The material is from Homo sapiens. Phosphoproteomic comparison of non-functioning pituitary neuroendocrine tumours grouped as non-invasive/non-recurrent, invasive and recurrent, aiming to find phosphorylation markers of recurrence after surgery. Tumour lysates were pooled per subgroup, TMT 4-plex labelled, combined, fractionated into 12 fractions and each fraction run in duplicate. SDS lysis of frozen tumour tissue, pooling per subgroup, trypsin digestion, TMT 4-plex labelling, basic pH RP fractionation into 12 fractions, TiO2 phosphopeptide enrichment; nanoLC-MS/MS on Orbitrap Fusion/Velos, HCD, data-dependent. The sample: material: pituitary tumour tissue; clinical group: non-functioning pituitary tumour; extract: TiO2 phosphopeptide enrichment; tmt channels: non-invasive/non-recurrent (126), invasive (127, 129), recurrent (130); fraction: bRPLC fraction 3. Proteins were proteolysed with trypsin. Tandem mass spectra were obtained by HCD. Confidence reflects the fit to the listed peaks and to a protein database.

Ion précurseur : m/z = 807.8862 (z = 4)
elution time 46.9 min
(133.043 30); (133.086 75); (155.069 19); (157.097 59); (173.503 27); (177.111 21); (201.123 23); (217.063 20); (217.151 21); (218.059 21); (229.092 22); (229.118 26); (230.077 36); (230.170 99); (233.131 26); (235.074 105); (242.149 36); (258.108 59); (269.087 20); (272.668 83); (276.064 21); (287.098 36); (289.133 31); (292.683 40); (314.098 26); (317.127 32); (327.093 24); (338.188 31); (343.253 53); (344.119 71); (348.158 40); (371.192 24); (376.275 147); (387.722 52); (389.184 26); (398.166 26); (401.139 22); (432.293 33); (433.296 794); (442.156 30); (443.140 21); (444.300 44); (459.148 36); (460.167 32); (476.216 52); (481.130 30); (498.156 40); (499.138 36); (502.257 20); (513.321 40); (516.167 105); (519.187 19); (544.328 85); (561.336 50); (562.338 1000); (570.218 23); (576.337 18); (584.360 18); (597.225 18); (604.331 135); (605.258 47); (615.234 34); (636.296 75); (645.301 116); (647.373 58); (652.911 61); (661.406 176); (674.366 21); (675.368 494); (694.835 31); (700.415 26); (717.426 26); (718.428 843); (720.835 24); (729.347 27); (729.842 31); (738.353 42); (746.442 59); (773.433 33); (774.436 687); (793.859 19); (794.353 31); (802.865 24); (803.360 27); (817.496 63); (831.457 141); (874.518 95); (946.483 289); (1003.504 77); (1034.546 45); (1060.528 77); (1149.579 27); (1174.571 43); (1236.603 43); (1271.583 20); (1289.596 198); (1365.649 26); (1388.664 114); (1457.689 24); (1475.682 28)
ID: (tmt)-LTC(cam)AVGDGGNDVSM(ox)IQESDC(cam)GVGVEGK(tmt) (99%)
Modifications: a TMT 6/10/11-plex tag on the N-terminus, carbamidomethylation on C3, oxidation on M14, carbamidomethylation on C20 and a TMT 6/10/11-plex tag on K27; Precursor error: +0.2 ppm; Bonds covered: 24 of 26; Protein: Probable phospholipid-transporting ATPase IIA (ATP9A, O75110); Location: 779-805; Taxon: Homo sapiens; Order not shown by the fragments: M14-Q16
Marked peaks: 133.043 -> imm(C(cam)), 157.097 -> int VG, 201.123 -> int VE-CO, 217.063 -> int SM(ox)-H2O, 217.151 -> y2^2+, 218.059 -> int C(cam)G, 229.092 -> int GGN, 229.118 -> int VE, 230.077 -> int ND, 230.170 -> tag ion, 235.074 -> int SM(ox), 242.149 -> int IQ, 258.108 -> int QE, 272.668 -> y3-H2O^2+, 276.064 -> int DC(cam), 287.098 -> int GND, 317.127 -> int C(cam)GV, 343.253 -> b1, 344.119 -> int DGGN, 348.158 -> int SM(ox)I, 371.192 -> int IQE, 376.275 -> y1, 389.184 -> int M(ox)IQ, 433.296 -> y2, 444.300 -> b2, 460.167 -> int QESD, 476.216 -> int SM(ox)IQ, 544.328 -> y3-H2O, 562.338 -> y3, 576.337 -> a3, 604.331 -> b3, 647.373 -> a4, 661.406 -> y4, 675.368 -> b4, 700.415 -> y5-H2O, 718.428 -> y5, 738.353 -> y12-H2O^2+, 746.442 -> a5, 774.436 -> b5, 817.496 -> y6, 831.457 -> b6, 874.518 -> y7, 946.483 -> b7, 1003.504 -> b8, 1034.546 -> y8, 1060.528 -> b9, 1149.579 -> y9, 1174.571 -> b10, 1236.603 -> y10, 1271.583 -> b11-H2O, 1289.596 -> b11, 1365.649 -> y11, 1388.664 -> b12, 1457.689 -> b13-H2O, 1475.682 -> b13